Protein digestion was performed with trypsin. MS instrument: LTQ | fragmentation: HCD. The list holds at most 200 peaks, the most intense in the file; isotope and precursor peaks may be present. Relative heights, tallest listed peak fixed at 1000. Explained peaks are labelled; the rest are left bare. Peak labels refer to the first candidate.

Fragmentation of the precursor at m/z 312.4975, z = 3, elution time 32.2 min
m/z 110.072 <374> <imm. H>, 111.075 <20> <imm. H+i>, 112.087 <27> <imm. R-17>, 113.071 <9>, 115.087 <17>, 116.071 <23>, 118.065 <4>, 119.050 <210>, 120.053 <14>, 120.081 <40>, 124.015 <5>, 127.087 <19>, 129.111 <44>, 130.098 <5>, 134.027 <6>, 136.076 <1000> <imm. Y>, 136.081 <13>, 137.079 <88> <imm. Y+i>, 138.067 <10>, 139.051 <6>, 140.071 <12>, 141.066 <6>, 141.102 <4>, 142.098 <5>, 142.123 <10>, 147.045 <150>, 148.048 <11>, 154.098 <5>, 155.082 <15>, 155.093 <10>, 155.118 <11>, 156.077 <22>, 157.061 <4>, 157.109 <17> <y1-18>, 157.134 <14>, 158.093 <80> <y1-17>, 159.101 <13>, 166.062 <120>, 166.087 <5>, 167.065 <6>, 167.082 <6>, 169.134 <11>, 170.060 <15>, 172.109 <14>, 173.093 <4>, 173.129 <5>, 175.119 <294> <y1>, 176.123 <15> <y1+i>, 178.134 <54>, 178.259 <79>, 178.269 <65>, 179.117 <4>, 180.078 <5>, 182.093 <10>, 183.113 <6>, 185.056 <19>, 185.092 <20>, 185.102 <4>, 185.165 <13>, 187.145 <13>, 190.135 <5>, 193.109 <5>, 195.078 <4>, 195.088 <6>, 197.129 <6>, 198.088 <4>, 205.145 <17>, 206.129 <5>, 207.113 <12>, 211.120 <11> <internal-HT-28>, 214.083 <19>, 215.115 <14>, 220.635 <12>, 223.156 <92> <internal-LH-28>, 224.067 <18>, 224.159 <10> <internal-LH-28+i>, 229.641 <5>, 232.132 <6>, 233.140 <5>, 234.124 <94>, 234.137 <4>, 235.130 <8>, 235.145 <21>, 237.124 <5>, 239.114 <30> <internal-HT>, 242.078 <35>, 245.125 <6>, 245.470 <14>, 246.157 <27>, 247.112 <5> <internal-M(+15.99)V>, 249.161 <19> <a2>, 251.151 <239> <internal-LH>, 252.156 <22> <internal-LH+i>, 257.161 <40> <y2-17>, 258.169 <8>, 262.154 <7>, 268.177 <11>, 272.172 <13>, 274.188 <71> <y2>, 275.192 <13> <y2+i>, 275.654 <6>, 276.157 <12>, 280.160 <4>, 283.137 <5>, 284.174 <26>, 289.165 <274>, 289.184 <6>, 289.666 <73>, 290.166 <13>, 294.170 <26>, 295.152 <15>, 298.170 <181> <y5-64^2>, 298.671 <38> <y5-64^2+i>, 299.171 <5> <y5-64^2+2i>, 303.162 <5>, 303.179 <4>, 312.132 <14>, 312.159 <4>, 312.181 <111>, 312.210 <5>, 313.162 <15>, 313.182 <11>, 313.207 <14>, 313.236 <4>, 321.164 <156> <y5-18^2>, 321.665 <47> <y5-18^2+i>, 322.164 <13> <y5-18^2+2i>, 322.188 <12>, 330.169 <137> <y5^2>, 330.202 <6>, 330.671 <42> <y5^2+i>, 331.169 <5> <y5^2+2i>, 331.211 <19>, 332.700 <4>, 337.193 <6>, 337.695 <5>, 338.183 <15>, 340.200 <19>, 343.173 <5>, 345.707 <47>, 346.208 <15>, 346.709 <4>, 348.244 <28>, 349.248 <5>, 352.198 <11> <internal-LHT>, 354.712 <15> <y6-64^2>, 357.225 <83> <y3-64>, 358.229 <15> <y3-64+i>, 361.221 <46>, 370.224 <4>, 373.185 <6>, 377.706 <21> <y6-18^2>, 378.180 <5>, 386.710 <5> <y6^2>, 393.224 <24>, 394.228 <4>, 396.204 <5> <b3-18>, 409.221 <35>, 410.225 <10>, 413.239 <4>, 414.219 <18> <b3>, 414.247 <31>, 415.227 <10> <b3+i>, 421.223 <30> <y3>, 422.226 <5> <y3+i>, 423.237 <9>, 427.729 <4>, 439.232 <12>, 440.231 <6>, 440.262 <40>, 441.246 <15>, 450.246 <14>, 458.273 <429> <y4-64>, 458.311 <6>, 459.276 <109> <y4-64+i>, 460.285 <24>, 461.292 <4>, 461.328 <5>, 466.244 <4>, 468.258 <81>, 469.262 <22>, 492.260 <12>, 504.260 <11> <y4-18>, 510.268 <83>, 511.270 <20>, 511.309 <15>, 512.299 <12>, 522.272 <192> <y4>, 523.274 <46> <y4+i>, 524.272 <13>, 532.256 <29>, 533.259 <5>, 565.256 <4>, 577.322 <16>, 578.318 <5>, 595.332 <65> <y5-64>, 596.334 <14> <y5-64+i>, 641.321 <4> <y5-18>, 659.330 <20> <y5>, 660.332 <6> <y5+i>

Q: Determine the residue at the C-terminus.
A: Arginine, written R.

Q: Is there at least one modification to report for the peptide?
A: Yes. Present: oxidation on M5.

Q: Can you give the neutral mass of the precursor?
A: 934.471 Da, i.e. (m/z − 1.00728) × 3.

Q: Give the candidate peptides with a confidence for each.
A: YLHTM(+15.99)VR
P(correct): 0.99
Other candidates: n/a